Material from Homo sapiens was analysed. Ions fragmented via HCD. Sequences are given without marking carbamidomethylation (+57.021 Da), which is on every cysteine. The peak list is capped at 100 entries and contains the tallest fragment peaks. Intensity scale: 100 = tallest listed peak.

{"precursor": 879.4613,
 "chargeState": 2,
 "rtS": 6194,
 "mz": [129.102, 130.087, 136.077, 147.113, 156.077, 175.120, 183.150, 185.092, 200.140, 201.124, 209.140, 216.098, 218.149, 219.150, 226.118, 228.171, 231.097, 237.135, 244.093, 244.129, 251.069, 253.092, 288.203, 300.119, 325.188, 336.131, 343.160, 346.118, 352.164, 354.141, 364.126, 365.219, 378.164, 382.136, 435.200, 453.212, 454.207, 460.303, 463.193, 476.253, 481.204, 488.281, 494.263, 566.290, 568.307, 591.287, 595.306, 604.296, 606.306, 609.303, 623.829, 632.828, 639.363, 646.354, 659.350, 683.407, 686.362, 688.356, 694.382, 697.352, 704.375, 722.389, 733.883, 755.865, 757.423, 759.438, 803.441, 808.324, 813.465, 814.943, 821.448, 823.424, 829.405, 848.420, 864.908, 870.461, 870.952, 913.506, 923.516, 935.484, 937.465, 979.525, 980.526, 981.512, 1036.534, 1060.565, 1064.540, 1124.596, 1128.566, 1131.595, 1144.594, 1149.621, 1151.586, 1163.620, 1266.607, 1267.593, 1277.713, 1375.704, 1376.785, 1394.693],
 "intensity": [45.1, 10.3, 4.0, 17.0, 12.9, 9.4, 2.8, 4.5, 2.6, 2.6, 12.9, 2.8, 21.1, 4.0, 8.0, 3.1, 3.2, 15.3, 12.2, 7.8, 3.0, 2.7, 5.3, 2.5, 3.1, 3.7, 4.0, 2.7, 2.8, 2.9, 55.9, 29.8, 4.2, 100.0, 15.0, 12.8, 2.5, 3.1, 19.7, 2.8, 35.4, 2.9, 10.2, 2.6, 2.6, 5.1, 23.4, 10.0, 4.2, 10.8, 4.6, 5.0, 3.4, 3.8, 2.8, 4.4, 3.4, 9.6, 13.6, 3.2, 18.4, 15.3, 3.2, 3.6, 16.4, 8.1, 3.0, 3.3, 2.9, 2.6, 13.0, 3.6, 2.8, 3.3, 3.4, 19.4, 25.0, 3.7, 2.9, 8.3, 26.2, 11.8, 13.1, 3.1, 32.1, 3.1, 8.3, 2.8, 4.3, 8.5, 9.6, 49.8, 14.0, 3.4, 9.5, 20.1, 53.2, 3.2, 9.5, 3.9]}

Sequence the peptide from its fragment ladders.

Neutral precursor mass: 1756.908 Da, from m/z 879.4613 at charge 2+.

Series: y; read from: C-terminus; start: water plus a proton (19.018):
y1 147.113: +128.095 = K
y2 218.149: +71.036 = A
y3 365.219: +147.070 = F
y4 494.263: +129.044 = E
y5 595.306: +101.043 = T
y6 694.382: +99.076 = V
y7 823.424: +129.042 = E
y8 937.465: +114.041 = N
y9 1036.534: +99.069 = V
y10 1149.621: +113.087 = L/I
y11 1277.713: +128.092 = K
y12 1376.785: +99.072 = V
Gap between the last y ion and the whole peptide (MH+): 381.13 = a gap, not read here

Take a proton (1.007) as the start and read the b series from the N-terminus:
b? 382.136: +381.129 = a gap, not read here
b? 481.204: +99.068 = V
b? 609.303: +128.099 = K
b? 722.389: +113.086 = L/I
b? 821.448: +99.059 = V
b? 935.484: +114.036 = N
b? 1064.540: +129.056 = E
b? 1163.620: +99.080 = V

Result: (381.129 Da)VKLVNEVTEFAK, incomplete where a mass is shown. L is written for L/I.

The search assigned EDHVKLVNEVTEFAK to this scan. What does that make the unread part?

The gap of 381.129 is EDH, calculated 381.128.
Total: 1756.900 Da calculated, 1756.908 Da from the precursor.

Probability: 99%
What each peak is: 147.113 is y1 +K, 218.149 is y2 +A, 365.219 is y3 +F, 494.263 is y4 +E, 595.306 is y5 +T, 694.382 is y6 +V, 823.424 is y7 +E, 937.465 is y8 +N, 1036.534 is y9 +V, 1149.621 is y10 +L, 1277.713 is y11 +K, 639.363 is y11 2+, 1376.785 is y12 +V, 757.423 is y13 2+ +H, 814.943 is y14 2+ +D, 382.136 is b3 +EDH, 481.204 is b4 +V, 609.303 is b5 +K, 722.389 is b6 +L, 821.448 is b7 +V, 935.484 is b8 +N, 1064.540 is b9 +E, 1163.620 is b10 +V, 632.828 is b11 2+ +T, 697.352 is b12 2+ +E, 129.102 is y1-H2O, 130.087 is y1-NH3, 200.140 is y2-H2O, 201.124 is y2-NH3, 476.253 is y4-H2O, 1131.595 is y10-H2O, 364.126 is b3-H2O, 463.193 is b4-H2O, 591.287 is b5-H2O, 704.375 is b6-H2O, 803.441 is b7-H2O, 623.829 is b11-H2O 2+, 1375.704 is b12-H2O, 688.356 is b12-H2O 2+, 354.141 is a3, 453.212 is a4, 870.461 is prec-H2O 2+, 870.952 is prec-NH3 2+, 209.140 is int. HV-CO, 216.098 is int. NE-CO, 228.171 is int. VK, 231.097 is int. TE, 237.135 is int. HV, 244.093 is int. NE, 253.092 is int. DH, 343.160 is int. VNE, 352.164 is int. DHV, 378.164 is int. TEF